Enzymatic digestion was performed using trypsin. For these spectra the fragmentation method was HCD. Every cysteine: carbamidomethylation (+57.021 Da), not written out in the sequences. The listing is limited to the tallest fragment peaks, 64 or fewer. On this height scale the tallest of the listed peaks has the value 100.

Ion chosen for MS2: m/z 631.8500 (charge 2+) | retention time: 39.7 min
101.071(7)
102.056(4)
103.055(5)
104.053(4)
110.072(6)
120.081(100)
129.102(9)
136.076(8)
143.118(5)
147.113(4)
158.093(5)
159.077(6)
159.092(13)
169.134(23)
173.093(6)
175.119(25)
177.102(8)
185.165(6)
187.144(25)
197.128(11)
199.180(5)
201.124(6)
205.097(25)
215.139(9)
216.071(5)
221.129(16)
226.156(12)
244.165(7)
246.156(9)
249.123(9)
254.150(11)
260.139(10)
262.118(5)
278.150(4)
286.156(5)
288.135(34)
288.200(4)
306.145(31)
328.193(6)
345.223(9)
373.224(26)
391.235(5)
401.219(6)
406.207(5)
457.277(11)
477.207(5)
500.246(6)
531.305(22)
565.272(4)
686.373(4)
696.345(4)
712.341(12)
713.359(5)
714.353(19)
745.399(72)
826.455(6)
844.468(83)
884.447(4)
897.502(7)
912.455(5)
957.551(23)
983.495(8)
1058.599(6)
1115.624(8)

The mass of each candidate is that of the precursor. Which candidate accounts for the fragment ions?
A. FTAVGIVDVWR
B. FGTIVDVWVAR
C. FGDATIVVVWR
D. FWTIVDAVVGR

(B)

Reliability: secure
Labelled peaks: {"120.081": "imm F", "158.093": "y1-NH3", "159.077": "GT internal", "159.092": "imm W", "175.119": "y1", "177.102": "a2", "187.144": "TI-CO internal", "197.128": "TI-H2O internal", "205.097": "b2", "215.139": "TI internal", "246.156": "y2", "278.150": "a3", "286.156": "VW internal", "288.135": "b3-H2O", "306.145": "b3", "345.223": "y3", "401.219": "b4-H2O", "531.305": "y4", "745.399": "y6", "826.455": "y7-H2O", "844.468": "y7", "957.551": "y8", "1058.599": "y9", "1115.624": "y10"}